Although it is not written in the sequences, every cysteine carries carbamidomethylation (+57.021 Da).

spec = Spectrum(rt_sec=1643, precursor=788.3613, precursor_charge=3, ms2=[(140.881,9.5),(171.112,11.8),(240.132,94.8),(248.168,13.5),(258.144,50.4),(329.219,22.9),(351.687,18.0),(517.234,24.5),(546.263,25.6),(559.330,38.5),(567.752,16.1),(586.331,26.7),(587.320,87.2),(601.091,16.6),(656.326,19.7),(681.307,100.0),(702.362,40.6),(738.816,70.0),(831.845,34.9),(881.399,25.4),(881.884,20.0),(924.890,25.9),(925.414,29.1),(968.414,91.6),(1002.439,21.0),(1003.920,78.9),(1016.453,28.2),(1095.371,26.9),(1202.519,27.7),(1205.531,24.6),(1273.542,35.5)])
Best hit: GSLVASSVADDAAGESEDREQGGR 0.90
Mods: none; Molecular formula: C92H151N31O42; Matched intensity: 68%; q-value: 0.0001; Protein: Vacuolar protein sorting-associated protein 17 (MMYC01_203590, A0A175W9S7); Neutral mass: 2362.062 Da; Stretches of unproven order: G1-L3, A9-D10, A12-E15, S16-D18, E20-R24
Fragment assignments: {"y(13)++": 681.307, "b(3)-H2O": 240.132, "y(19)++": 968.414, "y(20)++": 1003.920, "y(14)++": 738.816, "b(3)": 258.144, "y(6)": 702.362, "y(12)-NH3": 1273.542, "y(16)++": 831.845, "y(9)-NH3": 1016.453, "y(11)-NH3": 1202.519, "y(18)++": 924.890, "y(5)": 546.263, "y(17)++": 881.399, "y(9)++": 517.234, "y(6)++": 351.687, "internal-VA": 171.112}

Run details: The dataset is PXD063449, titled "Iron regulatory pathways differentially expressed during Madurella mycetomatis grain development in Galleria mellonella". The sample was sourced from Madurella mycetomatis. Experimental condition: strain: MM55; material: mycelia; treatment: iron limitation; time: 7 days; medium: iron-deplete yeast nitrogen base with glucose and glutamine, pH 6.5; extract: SDS lysate, FASP tryptic digest. Protease: trypsin. Spectra from Q Exactive, fragmentation method HCD.